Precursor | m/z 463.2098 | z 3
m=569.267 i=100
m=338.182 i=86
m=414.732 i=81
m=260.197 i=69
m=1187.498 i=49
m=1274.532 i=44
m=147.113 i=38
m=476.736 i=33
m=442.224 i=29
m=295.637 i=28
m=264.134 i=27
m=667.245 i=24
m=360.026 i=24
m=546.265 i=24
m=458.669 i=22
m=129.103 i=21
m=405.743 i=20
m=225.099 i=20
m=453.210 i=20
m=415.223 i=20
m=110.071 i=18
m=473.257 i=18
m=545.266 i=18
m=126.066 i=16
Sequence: LSHS(ph)PPVHDYR 0.98
Molecular formula: C58H87N18O20P; Theoretical neutral mass: 1386.6082 Da; Error: -0.4 ppm; Cleavages seen: 6 of 10; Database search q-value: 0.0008; Protein match: Transcription factor AP-2 C-terminal domain-containing protein (A0A913XF23); Residues: 100-110
Annotation: imm(H) (110.07) | y4^2+ (295.64) | b3 (338.18) | y7^2+ (442.22) | y3 (453.21) | b9-H3PO4^2+ (476.74) | y9-H3PO4^2+ (545.27) | internal-PPVHD (546.27) | y9 (1187.50) | y10 (1274.53)

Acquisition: Source organism: Exaiptasia diaphana. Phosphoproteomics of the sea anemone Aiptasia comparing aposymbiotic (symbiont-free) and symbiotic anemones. Experimental condition: material: whole anemones; extract: TiO2 phosphopeptide enrichment after high pH fractionation. Proteins were digested with trypsin. Where isotope peaks gave a fragment's charge, it was converted to its singly charged m/z.